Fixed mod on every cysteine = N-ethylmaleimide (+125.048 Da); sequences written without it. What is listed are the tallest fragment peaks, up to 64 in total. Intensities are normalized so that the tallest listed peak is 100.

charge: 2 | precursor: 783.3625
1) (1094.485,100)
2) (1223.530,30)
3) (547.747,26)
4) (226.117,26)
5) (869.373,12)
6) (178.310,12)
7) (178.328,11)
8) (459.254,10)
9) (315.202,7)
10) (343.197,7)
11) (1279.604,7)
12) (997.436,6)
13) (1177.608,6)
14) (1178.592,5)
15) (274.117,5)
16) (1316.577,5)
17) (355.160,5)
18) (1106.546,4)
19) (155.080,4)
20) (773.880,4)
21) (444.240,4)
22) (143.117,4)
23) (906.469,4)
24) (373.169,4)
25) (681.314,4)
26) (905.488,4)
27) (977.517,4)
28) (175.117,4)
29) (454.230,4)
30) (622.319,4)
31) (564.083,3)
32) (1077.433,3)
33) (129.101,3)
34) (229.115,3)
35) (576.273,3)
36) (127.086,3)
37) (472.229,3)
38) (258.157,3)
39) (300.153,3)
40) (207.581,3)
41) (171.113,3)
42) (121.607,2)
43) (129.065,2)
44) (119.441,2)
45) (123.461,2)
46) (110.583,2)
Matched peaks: y1 +R (175.12); y5 (681.31); y7 +GM (869.37); y8 +Q (997.44); y9 +P (1094.49); y9^2 (547.75); y10 +E (1223.53); b4 (343.20); b2-H2O (155.08); b3-H2O (226.12); b5-H2O (454.23); a4 (315.20); int(AV-CO) (143.12); int(AV) (171.11); int(AVE) (300.15); int(EPQ) (355.16)
Proposed peptide: ATAVEPQGMNMFNR
P(correct): 90%
Modifications: none; Formula: C65H104N20O21S2; Theoretical neutral mass: 1564.7126 Da; Error: -1.4 ppm; Matched intensity: 66%; Bond coverage: 6 of 13; Precursor neutral mass: 1564.710 Da; Residues the ladder does not order: A1-V4, G8-M9, N10-N13

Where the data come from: The study covers Yarrowia lipolytica and Rhodotorula toruloides. Sample details: strain: IFO0880; material: cells; method: label-free data-dependent acquisition, Orbitrap Fusion Lumos. enzyme=trypsin. Fragmentation type: HCD.